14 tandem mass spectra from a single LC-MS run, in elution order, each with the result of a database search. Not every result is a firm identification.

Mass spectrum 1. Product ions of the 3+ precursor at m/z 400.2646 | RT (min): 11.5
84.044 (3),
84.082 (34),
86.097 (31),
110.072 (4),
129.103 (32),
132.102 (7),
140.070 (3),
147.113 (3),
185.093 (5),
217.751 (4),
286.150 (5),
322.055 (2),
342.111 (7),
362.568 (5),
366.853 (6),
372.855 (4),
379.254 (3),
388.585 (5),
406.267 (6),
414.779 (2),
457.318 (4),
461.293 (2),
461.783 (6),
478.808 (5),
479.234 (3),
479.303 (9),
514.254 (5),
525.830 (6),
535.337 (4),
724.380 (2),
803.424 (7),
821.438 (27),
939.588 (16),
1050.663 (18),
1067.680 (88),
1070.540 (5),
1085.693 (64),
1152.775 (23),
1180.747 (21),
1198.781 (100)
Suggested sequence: REKRLKQKI (70%); or KLRKREQKL (10%); or other (20%)
More than one peptide fits the precursor and some of the fragments.
Measured neutral mass: 1197.772 Da
Fragment matches for the first candidate:
84.044 (3) <Imm-E-H2O>,
84.082 (34) <Imm-K-NH3>,
86.097 (31) <Imm-L/I>,
110.072 (4) <?>,
129.103 (32) <?>,
132.102 (7) <y1>,
140.070 (3) <?>,
147.113 (3) <?>,
185.093 (5) <?>,
217.751 (4) <?>,
286.150 (5) <b2>,
322.055 (2) <?>,
342.111 (7) <?>,
362.568 (5) <?>,
366.853 (6) <?>,
372.855 (4) <?>,
379.254 (3) <?>,
388.585 (5) <?>,
406.267 (6) <b6++>,
414.779 (2) <?>,
457.318 (4) <y7++>,
461.293 (2) <b7-H2O++>,
461.783 (6) <b7-NH3++>,
478.808 (5) <?>,
479.234 (3) <?>,
479.303 (9) <?>,
514.254 (5) <?>,
525.830 (6) <b8-NH3++>,
535.337 (4) <?>,
724.380 (2) <?>,
803.424 (7) <?>,
821.438 (27) <?>,
939.588 (16) <b7>,
1050.663 (18) <?>,
1067.680 (88) <b8>,
1070.540 (5) <?>,
1085.693 (64) <?>,
1152.775 (23) <?>,
1180.747 (21) <?>,
1198.781 (100) <parent>

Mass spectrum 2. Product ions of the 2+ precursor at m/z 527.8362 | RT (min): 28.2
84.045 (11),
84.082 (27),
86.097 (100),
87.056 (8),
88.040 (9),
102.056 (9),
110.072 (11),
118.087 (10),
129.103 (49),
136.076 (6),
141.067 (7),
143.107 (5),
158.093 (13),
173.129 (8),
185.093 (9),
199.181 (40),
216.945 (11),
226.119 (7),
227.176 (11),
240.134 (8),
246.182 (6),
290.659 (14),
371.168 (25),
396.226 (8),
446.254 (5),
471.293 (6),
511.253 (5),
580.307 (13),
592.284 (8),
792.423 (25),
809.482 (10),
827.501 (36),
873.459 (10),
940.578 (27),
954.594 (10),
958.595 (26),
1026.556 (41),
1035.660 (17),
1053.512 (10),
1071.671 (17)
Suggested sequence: no confident match
Measured neutral mass: 1053.658 Da

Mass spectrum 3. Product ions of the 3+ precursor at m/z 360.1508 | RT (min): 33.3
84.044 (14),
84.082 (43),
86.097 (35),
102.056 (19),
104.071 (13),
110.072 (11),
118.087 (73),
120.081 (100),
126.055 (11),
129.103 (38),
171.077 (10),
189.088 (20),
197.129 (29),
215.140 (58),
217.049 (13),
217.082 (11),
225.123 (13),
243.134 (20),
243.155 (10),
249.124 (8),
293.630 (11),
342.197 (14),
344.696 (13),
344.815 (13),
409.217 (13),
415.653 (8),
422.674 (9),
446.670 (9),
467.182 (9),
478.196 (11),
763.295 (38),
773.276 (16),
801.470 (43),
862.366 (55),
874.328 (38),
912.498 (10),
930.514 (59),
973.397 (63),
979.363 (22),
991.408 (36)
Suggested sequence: unknown
Measured neutral mass: 1077.431 Da

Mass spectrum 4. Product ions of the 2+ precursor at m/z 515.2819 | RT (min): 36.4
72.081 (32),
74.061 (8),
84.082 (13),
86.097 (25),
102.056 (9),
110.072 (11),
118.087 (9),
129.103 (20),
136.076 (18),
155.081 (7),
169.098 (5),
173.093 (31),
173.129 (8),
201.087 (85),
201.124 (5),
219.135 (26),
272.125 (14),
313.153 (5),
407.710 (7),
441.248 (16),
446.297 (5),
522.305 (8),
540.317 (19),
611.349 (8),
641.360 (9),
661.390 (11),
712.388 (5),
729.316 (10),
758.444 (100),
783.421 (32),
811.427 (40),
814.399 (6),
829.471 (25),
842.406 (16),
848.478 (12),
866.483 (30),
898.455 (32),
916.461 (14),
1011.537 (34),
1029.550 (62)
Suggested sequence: AEAPSQKVTV (95%)
Elemental formula: C44H76N12O16 | Monoisotopic mass: 1028.5502 Da | Precursor error: -0.9 ppm | Measured neutral mass: 1028.549 Da | Stretches of unproven order: A1-E2, S5-Q6, K7-V8
Fragment matches:
72.081 (32) <Imm-V>,
74.061 (8) <Imm-T>,
84.082 (13) <Imm-K-NH3>,
86.097 (25) <?>,
102.056 (9) <Imm-E>,
110.072 (11) <?>,
118.087 (9) <y1>,
129.103 (20) <?>,
136.076 (18) <?>,
155.081 (7) <?>,
169.098 (5) <int(AP)>,
173.093 (31) <a2>,
173.129 (8) <?>,
201.087 (85) <b2>,
201.124 (5) <y2-H2O>,
219.135 (26) <y2>,
272.125 (14) <b3>,
313.153 (5) <int(PSQ)>,
407.710 (7) <?>,
441.248 (16) <int(PSQK)>,
446.297 (5) <y4>,
522.305 (8) <?>,
540.317 (19) <int(PSQKV)>,
611.349 (8) <?>,
641.360 (9) <int(PSQKVT)>,
661.390 (11) <y6>,
712.388 (5) <?>,
729.316 (10) <?>,
758.444 (100) <y7>,
783.421 (32) <?>,
811.427 (40) <b8>,
814.399 (6) <?>,
829.471 (25) <y8>,
842.406 (16) <?>,
848.478 (12) <?>,
866.483 (30) <?>,
898.455 (32) <?>,
916.461 (14) <?>,
1011.537 (34) <?>,
1029.550 (62) <?>

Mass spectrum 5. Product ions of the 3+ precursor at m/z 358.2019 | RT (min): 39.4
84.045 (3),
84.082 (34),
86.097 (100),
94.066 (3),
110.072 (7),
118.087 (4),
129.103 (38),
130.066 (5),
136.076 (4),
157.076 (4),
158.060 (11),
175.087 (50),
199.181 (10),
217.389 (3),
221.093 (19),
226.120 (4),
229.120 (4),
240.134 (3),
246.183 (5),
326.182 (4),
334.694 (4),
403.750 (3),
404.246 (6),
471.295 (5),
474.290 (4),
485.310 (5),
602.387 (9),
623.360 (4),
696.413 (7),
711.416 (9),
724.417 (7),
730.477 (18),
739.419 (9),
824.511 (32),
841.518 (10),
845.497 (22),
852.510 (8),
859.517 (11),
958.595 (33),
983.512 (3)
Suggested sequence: no confident match
Measured neutral mass: 1071.584 Da

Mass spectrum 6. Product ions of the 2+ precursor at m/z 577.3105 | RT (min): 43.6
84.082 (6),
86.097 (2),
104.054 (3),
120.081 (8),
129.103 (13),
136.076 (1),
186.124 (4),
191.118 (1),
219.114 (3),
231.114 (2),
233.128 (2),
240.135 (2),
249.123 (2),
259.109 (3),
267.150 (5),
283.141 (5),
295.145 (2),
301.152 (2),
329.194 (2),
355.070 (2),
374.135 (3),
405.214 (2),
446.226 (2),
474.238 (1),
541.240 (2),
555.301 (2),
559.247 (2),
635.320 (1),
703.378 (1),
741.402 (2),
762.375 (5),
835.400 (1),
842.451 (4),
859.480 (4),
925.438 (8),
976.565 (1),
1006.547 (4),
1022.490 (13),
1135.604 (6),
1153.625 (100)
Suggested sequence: FFTSVSRPGR (80%); or other (20%)
Measured neutral mass: 1152.606 Da
Fragment matches:
84.082 (6) <?>,
86.097 (2) <?>,
104.054 (3) <?>,
120.081 (8) <Imm-F>,
129.103 (13) <?>,
136.076 (1) <?>,
186.124 (4) <?>,
191.118 (1) <?>,
219.114 (3) <?>,
231.114 (2) <?>,
233.128 (2) <?>,
240.135 (2) <?>,
249.123 (2) <?>,
259.109 (3) <?>,
267.150 (5) <a2>,
283.141 (5) <?>,
295.145 (2) <b2>,
301.152 (2) <?>,
329.194 (2) <y3>,
355.070 (2) <?>,
374.135 (3) <?>,
405.214 (2) <?>,
446.226 (2) <?>,
474.238 (1) <?>,
541.240 (2) <?>,
555.301 (2) <y5-NH3>,
559.247 (2) <?>,
635.320 (1) <?>,
703.378 (1) <?>,
741.402 (2) <y7-NH3>,
762.375 (5) <?>,
835.400 (1) <?>,
842.451 (4) <y8-NH3>,
859.480 (4) <y8>,
925.438 (8) <?>,
976.565 (1) <?>,
1006.547 (4) <y9>,
1022.490 (13) <?>,
1135.604 (6) <?>,
1153.625 (100) <?>

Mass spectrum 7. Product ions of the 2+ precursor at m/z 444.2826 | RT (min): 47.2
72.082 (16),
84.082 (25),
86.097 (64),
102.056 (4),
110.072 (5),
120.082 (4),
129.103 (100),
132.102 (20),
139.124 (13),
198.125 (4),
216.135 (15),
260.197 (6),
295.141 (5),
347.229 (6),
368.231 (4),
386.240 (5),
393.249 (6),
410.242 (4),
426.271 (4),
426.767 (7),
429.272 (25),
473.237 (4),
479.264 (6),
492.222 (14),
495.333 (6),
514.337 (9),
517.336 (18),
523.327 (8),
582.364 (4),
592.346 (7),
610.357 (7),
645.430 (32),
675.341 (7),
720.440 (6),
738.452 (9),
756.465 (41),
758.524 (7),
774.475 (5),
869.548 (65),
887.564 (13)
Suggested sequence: ELKGLSKI (98%)
Elemental formula: C40H74N10O12 | Monoisotopic mass: 886.5488 Da | Precursor error: +2.1 ppm | Measured neutral mass: 886.551 Da | Stretches of unproven order: G4-L5
Fragment matches:
72.082 (16) <?>,
84.082 (25) <Imm-K-NH3>,
86.097 (64) <Imm-L/I>,
102.056 (4) <a1>,
110.072 (5) <?>,
120.082 (4) <?>,
129.103 (100) <?>,
132.102 (20) <y1>,
139.124 (13) <?>,
198.125 (4) <?>,
216.135 (15) <?>,
260.197 (6) <y2>,
295.141 (5) <?>,
347.229 (6) <y3>,
368.231 (4) <?>,
386.240 (5) <int(KGLS)>,
393.249 (6) <?>,
410.242 (4) <b4-H2O>,
426.271 (4) <?>,
426.767 (7) <?>,
429.272 (25) <?>,
473.237 (4) <?>,
479.264 (6) <?>,
492.222 (14) <?>,
495.333 (6) <?>,
514.337 (9) <?>,
517.336 (18) <y5>,
523.327 (8) <b5-H2O>,
582.364 (4) <?>,
592.346 (7) <?>,
610.357 (7) <b6-H2O>,
645.430 (32) <y6>,
675.341 (7) <?>,
720.440 (6) <?>,
738.452 (9) <b7-H2O>,
756.465 (41) <b7>,
758.524 (7) <y7>,
774.475 (5) <?>,
869.548 (65) <?>,
887.564 (13) <parent>

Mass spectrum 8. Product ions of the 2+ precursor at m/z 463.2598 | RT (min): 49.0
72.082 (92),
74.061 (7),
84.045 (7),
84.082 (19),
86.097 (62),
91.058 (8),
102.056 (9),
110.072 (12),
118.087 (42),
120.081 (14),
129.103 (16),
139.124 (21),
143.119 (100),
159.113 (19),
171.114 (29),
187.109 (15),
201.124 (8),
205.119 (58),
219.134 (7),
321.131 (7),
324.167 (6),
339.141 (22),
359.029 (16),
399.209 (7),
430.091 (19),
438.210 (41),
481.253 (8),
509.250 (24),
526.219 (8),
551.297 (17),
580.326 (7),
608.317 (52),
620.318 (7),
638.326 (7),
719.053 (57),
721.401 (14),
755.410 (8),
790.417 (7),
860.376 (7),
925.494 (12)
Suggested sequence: AVNSHVISV (90%)
Elemental formula: C40H68N12O13 | Monoisotopic mass: 924.5029 Da | Precursor error: +2.3 ppm | Measured neutral mass: 924.505 Da | Stretches of unproven order: A1-V2, N3-H5
Fragment matches:
72.082 (92) <Imm-V>,
74.061 (7) <?>,
84.045 (7) <?>,
84.082 (19) <?>,
86.097 (62) <Imm-L/I>,
91.058 (8) <?>,
102.056 (9) <?>,
110.072 (12) <Imm-H>,
118.087 (42) <y1>,
120.081 (14) <?>,
129.103 (16) <?>,
139.124 (21) <?>,
143.119 (100) <a2>,
159.113 (19) <?>,
171.114 (29) <b2>,
187.109 (15) <y2-H2O>,
201.124 (8) <int(IS)>,
205.119 (58) <y2>,
219.134 (7) <?>,
321.131 (7) <int(NSH-H2O)>,
324.167 (6) <int(SHV)>,
339.141 (22) <int(NSH)>,
359.029 (16) <?>,
399.209 (7) <?>,
430.091 (19) <?>,
438.210 (41) <int(VNSH)>,
481.253 (8) <a5>,
509.250 (24) <b5>,
526.219 (8) <?>,
551.297 (17) <?>,
580.326 (7) <a6>,
608.317 (52) <b6>,
620.318 (7) <?>,
638.326 (7) <?>,
719.053 (57) <?>,
721.401 (14) <b7>,
755.410 (8) <y7>,
790.417 (7) <b8-H2O>,
860.376 (7) <?>,
925.494 (12) <?>

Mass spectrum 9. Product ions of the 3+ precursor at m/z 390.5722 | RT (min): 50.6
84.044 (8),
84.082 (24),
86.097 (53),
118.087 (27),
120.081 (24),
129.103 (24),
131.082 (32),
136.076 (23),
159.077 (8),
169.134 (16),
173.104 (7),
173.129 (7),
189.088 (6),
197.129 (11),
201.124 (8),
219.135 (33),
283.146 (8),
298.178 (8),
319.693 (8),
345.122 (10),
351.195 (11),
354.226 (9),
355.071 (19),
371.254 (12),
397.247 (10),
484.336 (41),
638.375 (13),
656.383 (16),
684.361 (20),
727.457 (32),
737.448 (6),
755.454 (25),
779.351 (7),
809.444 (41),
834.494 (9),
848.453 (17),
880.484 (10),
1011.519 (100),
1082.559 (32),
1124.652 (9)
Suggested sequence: none found
Measured neutral mass: 1168.695 Da

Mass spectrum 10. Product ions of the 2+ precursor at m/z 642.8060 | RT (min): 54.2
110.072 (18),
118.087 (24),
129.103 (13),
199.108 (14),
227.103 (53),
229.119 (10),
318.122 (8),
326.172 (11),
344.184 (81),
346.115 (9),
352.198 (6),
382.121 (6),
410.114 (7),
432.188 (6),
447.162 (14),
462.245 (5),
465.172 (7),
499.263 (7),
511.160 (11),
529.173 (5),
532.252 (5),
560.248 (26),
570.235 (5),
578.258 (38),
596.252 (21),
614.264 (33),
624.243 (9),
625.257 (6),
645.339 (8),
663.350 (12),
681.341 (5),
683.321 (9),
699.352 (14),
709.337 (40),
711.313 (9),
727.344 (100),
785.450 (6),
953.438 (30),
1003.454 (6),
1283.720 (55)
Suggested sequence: none found
Measured neutral mass: 1283.597 Da

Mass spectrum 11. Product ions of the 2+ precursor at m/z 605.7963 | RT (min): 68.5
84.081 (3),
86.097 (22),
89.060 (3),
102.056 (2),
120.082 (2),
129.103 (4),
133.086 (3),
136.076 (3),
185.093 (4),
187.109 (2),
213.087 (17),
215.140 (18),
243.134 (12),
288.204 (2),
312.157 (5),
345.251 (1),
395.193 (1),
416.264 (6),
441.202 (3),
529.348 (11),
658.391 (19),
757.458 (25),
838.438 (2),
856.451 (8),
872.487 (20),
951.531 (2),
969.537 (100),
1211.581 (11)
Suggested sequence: no confident match
Measured neutral mass: 1209.578 Da

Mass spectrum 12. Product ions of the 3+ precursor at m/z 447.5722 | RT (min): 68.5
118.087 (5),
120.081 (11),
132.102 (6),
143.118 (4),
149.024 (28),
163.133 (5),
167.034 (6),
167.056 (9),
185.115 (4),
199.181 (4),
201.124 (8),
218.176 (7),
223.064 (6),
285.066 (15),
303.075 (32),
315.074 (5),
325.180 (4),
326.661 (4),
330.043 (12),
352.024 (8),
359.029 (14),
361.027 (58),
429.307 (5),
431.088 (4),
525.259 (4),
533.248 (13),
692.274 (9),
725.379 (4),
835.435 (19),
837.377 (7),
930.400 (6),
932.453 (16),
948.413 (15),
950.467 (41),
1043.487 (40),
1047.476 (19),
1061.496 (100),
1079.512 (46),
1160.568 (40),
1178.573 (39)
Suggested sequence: none found
Measured neutral mass: 1339.695 Da

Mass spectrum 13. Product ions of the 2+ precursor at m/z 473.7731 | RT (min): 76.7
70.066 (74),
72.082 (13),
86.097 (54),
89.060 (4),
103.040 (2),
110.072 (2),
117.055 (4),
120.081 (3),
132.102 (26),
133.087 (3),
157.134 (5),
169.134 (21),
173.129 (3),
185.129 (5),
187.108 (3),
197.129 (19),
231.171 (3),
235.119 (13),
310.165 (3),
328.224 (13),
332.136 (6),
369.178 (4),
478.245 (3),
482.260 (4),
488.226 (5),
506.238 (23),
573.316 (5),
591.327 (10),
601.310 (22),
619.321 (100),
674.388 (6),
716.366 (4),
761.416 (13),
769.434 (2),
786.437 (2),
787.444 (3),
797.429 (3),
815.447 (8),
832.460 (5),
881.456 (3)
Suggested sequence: HPDGVIPVL (90%)
Elemental formula: C44H71N11O12 | Monoisotopic mass: 945.5284 Da | Precursor error: +3.5 ppm | Measured neutral mass: 945.532 Da | Stretches of unproven order: H1-P2, D3-V5
Fragment matches:
70.066 (74) <Imm-P>,
72.082 (13) <Imm-V>,
86.097 (54) <Imm-L/I>,
89.060 (4) <?>,
103.040 (2) <?>,
110.072 (2) <Imm-H>,
117.055 (4) <?>,
120.081 (3) <?>,
132.102 (26) <y1>,
133.087 (3) <?>,
157.134 (5) <?>,
169.134 (21) <int(PV-CO)>,
173.129 (3) <?>,
185.129 (5) <?>,
187.108 (3) <?>,
197.129 (19) <int(PV)>,
231.171 (3) <y2>,
235.119 (13) <b2>,
310.165 (3) <b6++>,
328.224 (13) <y3>,
332.136 (6) <b3-H2O>,
369.178 (4) <int(PDGV)>,
478.245 (3) <a5>,
482.260 (4) <int(PDGVI)>,
488.226 (5) <b5-H2O>,
506.238 (23) <b5>,
573.316 (5) <?>,
591.327 (10) <a6>,
601.310 (22) <b6-H2O>,
619.321 (100) <b6>,
674.388 (6) <?>,
716.366 (4) <?>,
761.416 (13) <?>,
769.434 (2) <?>,
786.437 (2) <?>,
787.444 (3) <a8>,
797.429 (3) <b8-H2O>,
815.447 (8) <b8>,
832.460 (5) <?>,
881.456 (3) <?>

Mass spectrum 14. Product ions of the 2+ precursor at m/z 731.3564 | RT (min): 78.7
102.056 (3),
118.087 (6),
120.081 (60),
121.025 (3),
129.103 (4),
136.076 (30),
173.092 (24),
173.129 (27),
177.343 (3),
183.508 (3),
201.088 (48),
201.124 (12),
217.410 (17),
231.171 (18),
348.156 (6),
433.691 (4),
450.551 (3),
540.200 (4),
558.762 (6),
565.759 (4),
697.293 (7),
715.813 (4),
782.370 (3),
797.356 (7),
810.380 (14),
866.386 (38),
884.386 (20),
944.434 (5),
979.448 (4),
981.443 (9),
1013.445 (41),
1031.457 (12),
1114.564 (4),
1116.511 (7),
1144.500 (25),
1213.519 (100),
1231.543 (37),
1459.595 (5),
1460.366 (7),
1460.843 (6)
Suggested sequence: AEFPDHLGGGYSIV (99%)
Elemental formula: C67H96N16O21 | Monoisotopic mass: 1460.6936 Da | Precursor error: +3.2 ppm | Measured neutral mass: 1460.698 Da | Stretches of unproven order: A1-E2, P4-H6
Fragment matches:
102.056 (3) <Imm-E>,
118.087 (6) <y1>,
120.081 (60) <Imm-F>,
121.025 (3) <?>,
129.103 (4) <?>,
136.076 (30) <Imm-Y>,
173.092 (24) <a2>,
173.129 (27) <int(SI-CO)>,
177.343 (3) <?>,
183.508 (3) <?>,
201.088 (48) <b2>,
201.124 (12) <int(SI)>,
217.410 (17) <?>,
231.171 (18) <y2>,
348.156 (6) <b3>,
433.691 (4) <?>,
450.551 (3) <?>,
540.200 (4) <?>,
558.762 (6) <?>,
565.759 (4) <?>,
697.293 (7) <b6>,
715.813 (4) <?>,
782.370 (3) <?>,
797.356 (7) <?>,
810.380 (14) <b7>,
866.386 (38) <?>,
884.386 (20) <?>,
944.434 (5) <?>,
979.448 (4) <?>,
981.443 (9) <b10>,
1013.445 (41) <?>,
1031.457 (12) <?>,
1114.564 (4) <y11>,
1116.511 (7) <a11>,
1144.500 (25) <b11>,
1213.519 (100) <b12-H2O>,
1231.543 (37) <b12>,
1459.595 (5) <?>,
1460.366 (7) <?>,
1460.843 (6) <?>

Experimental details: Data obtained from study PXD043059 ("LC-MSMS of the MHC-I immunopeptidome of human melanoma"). Sample species: Homo sapiens. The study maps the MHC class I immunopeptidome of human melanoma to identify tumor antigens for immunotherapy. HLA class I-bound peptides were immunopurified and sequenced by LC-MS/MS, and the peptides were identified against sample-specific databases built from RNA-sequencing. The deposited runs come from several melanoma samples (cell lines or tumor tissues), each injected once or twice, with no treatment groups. Sample conditions: extract: MHC class I immunoprecipitated peptides. Protease digestion: not performed. Tandem mass spectra were obtained on orbitrap.